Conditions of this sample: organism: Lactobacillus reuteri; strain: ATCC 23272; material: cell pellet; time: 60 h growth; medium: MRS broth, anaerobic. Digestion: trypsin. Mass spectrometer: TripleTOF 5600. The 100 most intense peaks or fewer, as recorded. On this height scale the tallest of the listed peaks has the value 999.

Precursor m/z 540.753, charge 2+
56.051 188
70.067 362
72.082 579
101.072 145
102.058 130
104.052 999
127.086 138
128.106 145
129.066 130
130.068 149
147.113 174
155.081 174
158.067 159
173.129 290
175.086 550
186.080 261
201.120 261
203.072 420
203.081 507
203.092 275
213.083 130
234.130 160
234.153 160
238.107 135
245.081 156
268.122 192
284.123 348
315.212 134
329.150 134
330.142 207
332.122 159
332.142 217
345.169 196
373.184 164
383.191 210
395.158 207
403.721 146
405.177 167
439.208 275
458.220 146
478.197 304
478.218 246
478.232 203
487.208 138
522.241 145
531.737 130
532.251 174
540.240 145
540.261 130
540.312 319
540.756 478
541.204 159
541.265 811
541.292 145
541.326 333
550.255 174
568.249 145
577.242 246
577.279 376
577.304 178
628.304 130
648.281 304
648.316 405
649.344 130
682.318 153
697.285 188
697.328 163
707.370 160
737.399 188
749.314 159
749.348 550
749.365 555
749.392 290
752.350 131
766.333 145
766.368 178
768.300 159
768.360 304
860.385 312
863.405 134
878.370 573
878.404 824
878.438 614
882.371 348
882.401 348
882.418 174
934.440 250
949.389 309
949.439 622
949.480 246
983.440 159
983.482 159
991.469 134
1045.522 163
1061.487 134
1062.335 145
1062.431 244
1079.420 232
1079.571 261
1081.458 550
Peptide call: MAETAVDESK (confidence 99%)
Molecular formula: C43H73N11O19S
Share of listed intensity explained: 27%
Backbone bonds with an ion: 8 of 9
From protein: Dipeptidase (Lreu_0570, A5VJ14)
Position in protein: 431-440
Species: Limosilactobacillus reuteri
Residues the ladder does not order: D7-E8
Interpreted peaks: imm. V at 72.082, imm. M at 104.052, y1 at 147.113, a2 at 175.086, b2 at 203.081, y2 at 234.153, b3 at 332.122, y3-H2O at 345.169, y4 at 478.218, prec-H2O^2 at 531.737, prec-NH3^2 at 532.251, y5 at 577.279, y6 at 648.316, y7 at 749.365, y8-H2O at 860.385, y8 at 878.404, y9 at 949.439